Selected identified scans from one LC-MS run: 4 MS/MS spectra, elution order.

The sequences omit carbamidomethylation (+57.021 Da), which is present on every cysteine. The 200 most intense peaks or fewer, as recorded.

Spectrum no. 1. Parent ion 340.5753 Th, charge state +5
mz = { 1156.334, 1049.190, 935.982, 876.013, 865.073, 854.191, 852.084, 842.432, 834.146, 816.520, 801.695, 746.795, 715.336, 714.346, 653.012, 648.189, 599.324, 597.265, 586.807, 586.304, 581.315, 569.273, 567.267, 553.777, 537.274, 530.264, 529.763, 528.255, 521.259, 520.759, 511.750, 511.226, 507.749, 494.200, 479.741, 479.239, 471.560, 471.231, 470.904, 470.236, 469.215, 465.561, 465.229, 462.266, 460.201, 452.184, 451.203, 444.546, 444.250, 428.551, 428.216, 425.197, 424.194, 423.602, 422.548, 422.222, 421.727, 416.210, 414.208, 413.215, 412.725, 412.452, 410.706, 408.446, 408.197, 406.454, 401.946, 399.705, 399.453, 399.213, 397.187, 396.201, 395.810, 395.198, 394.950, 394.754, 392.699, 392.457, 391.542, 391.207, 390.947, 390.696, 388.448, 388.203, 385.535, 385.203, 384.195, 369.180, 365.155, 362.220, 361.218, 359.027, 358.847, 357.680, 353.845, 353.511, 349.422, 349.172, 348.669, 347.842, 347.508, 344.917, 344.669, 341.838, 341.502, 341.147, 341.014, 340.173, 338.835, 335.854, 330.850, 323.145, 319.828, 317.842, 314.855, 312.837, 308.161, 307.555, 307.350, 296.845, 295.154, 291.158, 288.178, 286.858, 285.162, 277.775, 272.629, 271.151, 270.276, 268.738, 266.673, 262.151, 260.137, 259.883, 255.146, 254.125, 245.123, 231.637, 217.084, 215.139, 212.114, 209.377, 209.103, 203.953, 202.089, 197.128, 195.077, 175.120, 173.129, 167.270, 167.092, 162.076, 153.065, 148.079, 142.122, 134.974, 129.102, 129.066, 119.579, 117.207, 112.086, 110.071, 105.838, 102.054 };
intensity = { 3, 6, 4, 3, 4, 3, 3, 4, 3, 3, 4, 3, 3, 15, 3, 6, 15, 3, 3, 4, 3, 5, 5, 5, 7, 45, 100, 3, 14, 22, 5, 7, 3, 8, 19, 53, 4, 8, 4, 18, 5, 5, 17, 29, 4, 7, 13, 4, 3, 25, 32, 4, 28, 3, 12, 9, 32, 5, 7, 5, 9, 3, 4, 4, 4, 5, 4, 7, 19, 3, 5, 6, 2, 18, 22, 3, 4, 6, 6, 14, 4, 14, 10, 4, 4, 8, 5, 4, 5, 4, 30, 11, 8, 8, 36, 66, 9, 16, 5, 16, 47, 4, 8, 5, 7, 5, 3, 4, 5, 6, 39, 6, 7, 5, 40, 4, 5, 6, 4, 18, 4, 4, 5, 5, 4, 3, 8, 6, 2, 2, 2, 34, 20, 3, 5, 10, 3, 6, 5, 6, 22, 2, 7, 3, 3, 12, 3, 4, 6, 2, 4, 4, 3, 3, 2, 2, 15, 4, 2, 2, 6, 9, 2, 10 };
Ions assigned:
102.054,immonium E
110.071,immonium H
112.086,immonium R-NH3
175.120,y1
197.128,internal IT-H2O
215.139,internal IT
231.637,y4^2
245.123,y2-NH3
254.125,b2-NH3
262.151,y2
271.151,b2
291.158,y5-H2O^2
319.828,y8^3
348.669,y6-H2O^2
353.511,y9^3
353.845,y9^3 iso1
357.680,y6^2
361.218,y3
362.220,y3 iso1
391.207,y10^3
391.542,y10^3 iso1
396.201,internal RQE-H2O
399.213,b3
412.725,y7-H2O^2
413.215,y7-NH3^2
414.208,internal RQE
421.727,y7^2
460.201,internal TDKD
462.266,y4
470.236,y8-H2O^2
479.239,y8^2
479.741,y8^2 iso1
511.226,b4-NH3
520.759,y9-H2O^2
521.259,y9-H2O^2 iso1
528.255,b4
529.763,y9^2
530.264,y9^2 iso1
581.315,y5-H2O
586.304,y10^2
586.807,y10^2 iso1
599.324,y5
714.346,y6
Top candidate: NRQEITDKDHTVSR
Certainty: very high
Next best: n/a
Calculated monoisotopic mass: 1697.8445 Da
Share of listed intensity explained: 44%
Organism: Homo sapiens
Precursor neutral mass: 1697.840 Da

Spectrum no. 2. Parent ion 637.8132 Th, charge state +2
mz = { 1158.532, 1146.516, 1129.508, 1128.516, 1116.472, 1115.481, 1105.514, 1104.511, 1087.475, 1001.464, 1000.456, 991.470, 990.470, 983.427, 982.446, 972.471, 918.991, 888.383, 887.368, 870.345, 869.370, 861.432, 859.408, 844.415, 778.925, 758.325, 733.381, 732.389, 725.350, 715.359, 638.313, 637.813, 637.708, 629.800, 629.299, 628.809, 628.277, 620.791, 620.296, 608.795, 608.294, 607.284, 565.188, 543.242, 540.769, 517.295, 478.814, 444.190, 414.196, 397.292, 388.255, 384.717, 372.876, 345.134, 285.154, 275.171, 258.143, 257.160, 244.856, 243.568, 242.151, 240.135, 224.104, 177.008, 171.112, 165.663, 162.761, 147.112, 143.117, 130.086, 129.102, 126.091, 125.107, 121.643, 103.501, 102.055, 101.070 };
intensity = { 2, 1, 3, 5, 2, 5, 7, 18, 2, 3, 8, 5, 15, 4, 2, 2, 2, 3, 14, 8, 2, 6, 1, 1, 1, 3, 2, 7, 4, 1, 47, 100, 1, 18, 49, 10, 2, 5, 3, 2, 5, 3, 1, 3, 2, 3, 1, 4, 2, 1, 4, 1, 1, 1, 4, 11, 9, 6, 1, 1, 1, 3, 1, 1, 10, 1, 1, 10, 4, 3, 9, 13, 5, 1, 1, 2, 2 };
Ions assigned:
101.070,immonium Q
102.055,immonium E
129.102,y1-H2O
130.086,y1-NH3
143.117,a1
147.112,y1
171.112,b1
242.151,internal IQ
257.160,a2
258.143,y2-NH3
275.171,y2
285.154,b2
388.255,y3
414.196,b3
444.190,b7^2
517.295,y4
543.242,b4
628.809,precursor-H2O^2
629.299,precursor-NH3^2
629.800,precursor-NH3^2 iso1
637.813,precursor^2
638.313,precursor^2 iso1
715.359,y6-NH3
732.389,y6
758.325,b6
861.432,y7
869.370,b7-H2O
870.345,b7-NH3
887.368,b7
972.471,y8-H2O
982.446,b8-H2O
983.427,b8-NH3
990.470,y8
991.470,y8 iso1
1000.456,b8
1001.464,b8 iso1
1087.475,y9-NH3
1104.511,y9
1105.514,y9 iso1
1128.516,b9
Top candidate: (+42.01)-KNEESQEIQK
Certainty: very high
Next best: n/a
Calculated monoisotopic mass: 1273.6150 Da
Share of listed intensity explained: 82%
Organism: Homo sapiens
Precursor neutral mass: 1273.612 Da

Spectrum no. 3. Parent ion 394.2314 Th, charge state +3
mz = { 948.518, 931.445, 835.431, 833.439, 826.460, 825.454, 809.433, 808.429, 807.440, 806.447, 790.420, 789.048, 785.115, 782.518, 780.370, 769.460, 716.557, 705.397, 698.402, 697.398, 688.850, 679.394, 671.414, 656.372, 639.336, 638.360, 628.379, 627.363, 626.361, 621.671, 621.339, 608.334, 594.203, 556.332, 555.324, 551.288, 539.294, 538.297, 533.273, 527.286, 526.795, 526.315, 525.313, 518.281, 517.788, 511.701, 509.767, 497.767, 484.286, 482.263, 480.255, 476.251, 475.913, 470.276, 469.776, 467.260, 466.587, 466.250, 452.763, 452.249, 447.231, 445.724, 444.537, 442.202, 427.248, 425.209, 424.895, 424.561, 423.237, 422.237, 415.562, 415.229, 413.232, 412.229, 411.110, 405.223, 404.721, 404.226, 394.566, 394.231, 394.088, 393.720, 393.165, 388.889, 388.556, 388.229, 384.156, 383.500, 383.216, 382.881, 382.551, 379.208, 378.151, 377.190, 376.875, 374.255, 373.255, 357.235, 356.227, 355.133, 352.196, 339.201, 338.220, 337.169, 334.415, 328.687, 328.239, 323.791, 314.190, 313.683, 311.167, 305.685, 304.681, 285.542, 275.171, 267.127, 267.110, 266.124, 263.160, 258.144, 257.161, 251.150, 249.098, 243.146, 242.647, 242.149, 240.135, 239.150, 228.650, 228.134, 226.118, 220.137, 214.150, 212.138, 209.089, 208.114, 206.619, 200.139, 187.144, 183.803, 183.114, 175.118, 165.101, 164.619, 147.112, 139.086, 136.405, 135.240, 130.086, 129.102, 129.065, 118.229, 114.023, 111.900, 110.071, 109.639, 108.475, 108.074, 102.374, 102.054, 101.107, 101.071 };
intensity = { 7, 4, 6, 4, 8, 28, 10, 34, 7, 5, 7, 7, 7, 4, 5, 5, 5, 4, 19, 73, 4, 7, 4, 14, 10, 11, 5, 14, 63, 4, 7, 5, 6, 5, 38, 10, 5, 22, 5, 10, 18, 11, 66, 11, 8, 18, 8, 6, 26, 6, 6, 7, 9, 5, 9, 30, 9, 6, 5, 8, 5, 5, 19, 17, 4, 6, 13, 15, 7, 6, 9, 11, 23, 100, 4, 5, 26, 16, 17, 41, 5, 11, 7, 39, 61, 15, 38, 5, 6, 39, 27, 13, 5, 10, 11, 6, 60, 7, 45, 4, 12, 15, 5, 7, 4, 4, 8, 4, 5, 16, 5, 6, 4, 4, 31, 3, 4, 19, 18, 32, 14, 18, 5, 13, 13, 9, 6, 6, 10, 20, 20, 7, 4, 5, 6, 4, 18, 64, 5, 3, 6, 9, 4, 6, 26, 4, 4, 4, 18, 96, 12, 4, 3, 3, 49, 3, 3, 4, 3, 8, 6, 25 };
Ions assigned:
101.071,immonium Q
101.107,a1
110.071,immonium H
129.102,y1-H2O
130.086,y1-NH3
147.112,y1
200.139,internal NI-CO
206.619,y3^2
226.118,b2-NH3
228.134,internal NI
242.149,internal IQ
242.647,b4^2
243.146,b2
251.150,internal LH
257.161,y2-H2O
258.144,y2-NH3
263.160,y4^2
266.124,internal HQ
267.127,internal HQ iso1
275.171,y2
304.681,y5-H2O^2
313.683,y5^2
328.687,b6^2
338.220,b3-H2O
339.201,b3-NH3
352.196,internal TLH
356.227,b3
379.208,internal LHQ
388.229,precursor-H2O^3
388.556,precursor-NH3^3
388.889,precursor-NH3^3 iso1
394.231,precursor^3
394.566,precursor^3 iso1
404.226,y7-H2O^2
404.721,y7-NH3^2
405.223,y7-NH3^2 iso1
412.229,y3
413.232,y3 iso1
423.237,internal ATLH
467.260,b4-NH3
469.776,y8^2
470.276,y8^2 iso1
480.255,internal TLHQ
484.286,b4
517.788,b9^2
518.281,y9-NH3^2
525.313,y4
526.315,y4 iso1
526.795,y9^2
538.297,b5-NH3
555.324,b5
556.332,b5 iso1
626.361,y5
627.363,y5 iso1
628.379,a6
638.360,b6-H2O
656.372,b6
697.398,y6
698.402,y6 iso1
769.460,b7
807.440,y7-H2O
808.429,y7-NH3
809.433,y7-NH3 iso1
825.454,y7
826.460,y7 iso1
Top candidate: KNIQATLHQK
Certainty: very high
Next best: n/a
Calculated monoisotopic mass: 1179.6724 Da
Share of listed intensity explained: 67%
Organism: Homo sapiens
Precursor neutral mass: 1179.672 Da

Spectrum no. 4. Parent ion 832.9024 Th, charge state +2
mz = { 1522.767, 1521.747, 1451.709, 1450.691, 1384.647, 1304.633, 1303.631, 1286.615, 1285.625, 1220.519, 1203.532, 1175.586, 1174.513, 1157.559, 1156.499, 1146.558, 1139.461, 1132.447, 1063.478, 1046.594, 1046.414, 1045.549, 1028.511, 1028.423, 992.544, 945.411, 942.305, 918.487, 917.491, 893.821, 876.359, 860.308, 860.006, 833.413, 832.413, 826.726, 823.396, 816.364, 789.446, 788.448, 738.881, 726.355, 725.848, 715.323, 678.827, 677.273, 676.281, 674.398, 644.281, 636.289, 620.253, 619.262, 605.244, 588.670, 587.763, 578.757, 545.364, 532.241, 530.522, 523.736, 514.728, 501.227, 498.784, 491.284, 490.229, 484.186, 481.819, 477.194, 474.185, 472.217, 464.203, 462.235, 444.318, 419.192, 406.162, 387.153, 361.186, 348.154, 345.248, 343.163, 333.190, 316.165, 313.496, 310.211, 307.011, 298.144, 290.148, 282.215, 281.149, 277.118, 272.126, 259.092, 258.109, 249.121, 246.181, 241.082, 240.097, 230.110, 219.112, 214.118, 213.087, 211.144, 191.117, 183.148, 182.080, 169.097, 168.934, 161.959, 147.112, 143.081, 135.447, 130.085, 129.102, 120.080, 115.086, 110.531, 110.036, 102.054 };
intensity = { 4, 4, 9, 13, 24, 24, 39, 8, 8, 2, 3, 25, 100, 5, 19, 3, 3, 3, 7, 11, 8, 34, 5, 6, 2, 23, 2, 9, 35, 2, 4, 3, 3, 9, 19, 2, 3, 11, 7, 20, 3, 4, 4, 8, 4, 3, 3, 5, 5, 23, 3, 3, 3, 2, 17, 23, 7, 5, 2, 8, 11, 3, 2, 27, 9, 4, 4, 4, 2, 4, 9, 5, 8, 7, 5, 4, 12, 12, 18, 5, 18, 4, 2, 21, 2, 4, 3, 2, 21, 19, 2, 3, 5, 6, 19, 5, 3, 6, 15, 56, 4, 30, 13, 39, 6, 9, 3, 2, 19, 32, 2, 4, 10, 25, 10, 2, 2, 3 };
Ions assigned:
102.054,immonium E
115.086,a2
120.080,immonium F
129.102,y1-H2O
130.085,y1-NH3
143.081,b2
147.112,y1
214.118,b3
246.181,y2
290.148,internal AAF
333.190,a4
345.248,y3
348.154,internal AFE
361.186,b4
387.153,internal EEQ
406.162,internal FEE
419.192,internal AAFE
444.318,y4
462.235,a5
472.217,b5-H2O
474.185,internal ENET
477.194,internal AFEE
490.229,b5
545.364,y5
619.262,b6
674.398,y6
725.848,y12^2
726.355,y12^2 iso1
788.448,y7
789.446,y7 iso1
823.396,precursor-H2O^2
832.413,precursor^2
917.491,y8
918.487,y8 iso1
1028.511,y9-NH3
1045.549,y9
1157.559,y10-NH3
1285.625,y11-H2O
1286.615,y11-NH3
1303.631,y11
1304.633,y11 iso1
1450.691,y12
1521.747,y13
Top candidate: AAAFEEQENETVVVK isolated at M+1
Certainty: high
Next best: n/a
Calculated monoisotopic mass: 1662.8101 Da
Share of listed intensity explained: 44%
Organism: Homo sapiens
Precursor neutral mass: 1663.790 Da (M+1 peak)

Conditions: Organism of origin: Homo sapiens. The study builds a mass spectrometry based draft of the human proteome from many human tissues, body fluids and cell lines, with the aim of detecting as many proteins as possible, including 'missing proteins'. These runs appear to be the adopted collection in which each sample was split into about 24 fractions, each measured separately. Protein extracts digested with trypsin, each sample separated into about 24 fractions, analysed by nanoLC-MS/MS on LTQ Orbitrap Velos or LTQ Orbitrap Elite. Enzymatic digestion was performed using trypsin. Spectra were acquired by HCD fragmentation.